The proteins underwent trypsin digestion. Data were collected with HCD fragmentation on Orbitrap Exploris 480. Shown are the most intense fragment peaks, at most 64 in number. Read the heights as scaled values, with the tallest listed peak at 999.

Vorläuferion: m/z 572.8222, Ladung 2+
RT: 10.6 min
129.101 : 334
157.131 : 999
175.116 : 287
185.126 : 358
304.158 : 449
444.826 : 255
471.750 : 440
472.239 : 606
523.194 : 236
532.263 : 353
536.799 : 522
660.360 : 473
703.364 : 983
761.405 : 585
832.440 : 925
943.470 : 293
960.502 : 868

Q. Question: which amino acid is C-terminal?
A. Arginine, i.e. R.

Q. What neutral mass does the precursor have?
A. First m/z − 1.00728, then × 2: 1143.630 Da.

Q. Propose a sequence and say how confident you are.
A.
1. ALQATKVEER 99%

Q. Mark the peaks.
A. y1 = 175.116 | y2 = 304.158 | y4 = 532.263 | y5 = 660.360 | y6 = 761.405 | y7 = 832.440 | y8 = 960.502 | b2 = 185.126 | y8-17 = 943.470 | y8-18^2+ = 471.750 | y8-17^2+ = 472.239 | a2 = 157.131